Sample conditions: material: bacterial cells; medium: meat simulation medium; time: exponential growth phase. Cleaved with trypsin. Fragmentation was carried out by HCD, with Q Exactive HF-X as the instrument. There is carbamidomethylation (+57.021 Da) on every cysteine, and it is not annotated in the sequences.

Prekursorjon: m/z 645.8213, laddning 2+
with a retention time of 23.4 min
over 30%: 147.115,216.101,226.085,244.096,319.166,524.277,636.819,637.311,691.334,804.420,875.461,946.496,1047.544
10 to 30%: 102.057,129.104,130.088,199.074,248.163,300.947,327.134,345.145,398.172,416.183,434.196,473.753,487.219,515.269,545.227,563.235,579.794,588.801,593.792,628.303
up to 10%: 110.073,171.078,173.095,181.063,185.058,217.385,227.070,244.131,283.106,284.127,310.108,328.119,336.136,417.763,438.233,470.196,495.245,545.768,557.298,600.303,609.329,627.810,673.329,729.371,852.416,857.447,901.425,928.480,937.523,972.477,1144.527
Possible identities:
- NETAAIKEDGDK (99%)
PTMs: none; Bond coverage: 10 of 11; Protein match: Large ribosomal subunit protein bL17 (rplQ, A0AAW9KBA1); Position in protein: 68-79; Taxon: Carnobacterium maltaromaticum; Measured neutral mass: 1289.628 Da; Residues whose order the peaks leave open: G10-D11
Fragment assignments:
* 102.057 = immonium E
* 129.104 = y1-H2O
* 130.088 = y1-NH3
* 147.115 = y1
* 173.095 = int(TA)
* 216.101 = a2
* 226.085 = b2-H2O
* 227.070 = b2-NH3
* 244.096 = b2
* 244.131 = y2-H2O
* 319.166 = y3
* 327.134 = b3-H2O
* 328.119 = b3-NH3
* 345.145 = b3
* 398.172 = b4-H2O
* 416.183 = b4
* 434.196 = y4
* 438.233 = y8²⁺
* 470.196 = b5-NH3
* 473.753 = y9²⁺
* 487.219 = b5
* 515.269 = y10-H2O²⁺
* 524.277 = y10²⁺
* 545.227 = y5-H2O
* 563.235 = y5
* 579.794 = y11-H2O²⁺
* 588.801 = y11²⁺
* 600.303 = b6
* 636.819 = parent-H2O²⁺
* 637.311 = parent-NH3²⁺
* 673.329 = y6-H2O
* 691.334 = y6
* 804.420 = y7
* 857.447 = b8
* 875.461 = y8
* 928.480 = y9-H2O
* 946.496 = y9
* 972.477 = b9
* 1047.544 = y10
* 1144.527 = b11